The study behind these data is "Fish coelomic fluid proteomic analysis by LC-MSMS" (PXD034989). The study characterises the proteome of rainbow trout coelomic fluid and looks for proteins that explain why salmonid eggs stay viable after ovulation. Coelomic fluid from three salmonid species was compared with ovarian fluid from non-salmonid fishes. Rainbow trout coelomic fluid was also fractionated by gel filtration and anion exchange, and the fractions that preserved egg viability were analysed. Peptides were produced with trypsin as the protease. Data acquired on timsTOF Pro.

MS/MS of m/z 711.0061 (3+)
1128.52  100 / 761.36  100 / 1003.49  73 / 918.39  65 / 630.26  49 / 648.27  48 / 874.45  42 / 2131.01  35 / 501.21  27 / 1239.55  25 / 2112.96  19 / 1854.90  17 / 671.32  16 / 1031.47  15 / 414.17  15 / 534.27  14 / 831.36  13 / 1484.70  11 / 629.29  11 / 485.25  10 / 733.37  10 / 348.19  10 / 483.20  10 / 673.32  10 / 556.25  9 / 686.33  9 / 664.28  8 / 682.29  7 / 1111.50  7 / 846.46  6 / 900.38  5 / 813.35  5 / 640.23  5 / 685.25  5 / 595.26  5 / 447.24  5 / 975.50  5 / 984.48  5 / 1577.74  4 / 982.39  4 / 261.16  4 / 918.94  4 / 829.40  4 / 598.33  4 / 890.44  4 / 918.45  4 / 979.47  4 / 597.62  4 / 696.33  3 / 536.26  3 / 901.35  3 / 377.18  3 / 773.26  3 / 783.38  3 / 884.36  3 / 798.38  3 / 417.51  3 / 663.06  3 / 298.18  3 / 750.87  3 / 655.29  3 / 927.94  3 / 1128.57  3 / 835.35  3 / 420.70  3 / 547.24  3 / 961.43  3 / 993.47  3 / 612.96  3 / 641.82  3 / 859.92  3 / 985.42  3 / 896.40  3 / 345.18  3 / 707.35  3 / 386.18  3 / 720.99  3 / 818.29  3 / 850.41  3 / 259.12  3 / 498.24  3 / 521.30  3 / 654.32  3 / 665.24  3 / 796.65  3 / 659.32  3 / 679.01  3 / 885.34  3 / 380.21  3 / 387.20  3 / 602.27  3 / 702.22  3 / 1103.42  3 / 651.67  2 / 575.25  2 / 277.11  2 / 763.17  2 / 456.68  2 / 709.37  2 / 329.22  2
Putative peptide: (ac)-AYHSFLLEPISC(cam)HSWNK (high, 99%)
Modified residues: acetylation on the N-terminus and carbamidomethylation on C12; Elemental formula: C98H139N25O27S; Matched intensity: 78%; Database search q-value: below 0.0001
Assigned peaks: y2 (261.16), internal PIS (298.18), internal SFL (348.19), a3 (386.18), b3 (414.17), y3 (447.24), b4-H2O (483.20), internal HSFL (485.25), b4 (501.21), y4 (534.27), y9-NH3²⁺ (556.25), internal PISC(cam)H (595.26), y10²⁺ (629.29), b5-H2O (630.26), b11-H2O²⁺ (641.82), b5 (648.27), y5 (671.32), y16³⁺ (673.32), internal PISC(cam)HS (682.29), y12-H2O²⁺ (733.37), b6 (761.36), y6-H2O (813.35), y6 (831.36), y14-H2O²⁺ (850.41), b7 (874.45), y7-H2O (900.38), y7-NH3 (901.35), y7 (918.39), y15-H2O²⁺ (918.94), y15²⁺ (927.94), a8 (975.50), b8 (1003.49), y8 (1031.47), y9-NH3 (1111.50), y9 (1128.52), y10-H2O (1239.55), y15 (1854.90), parent (2131.01)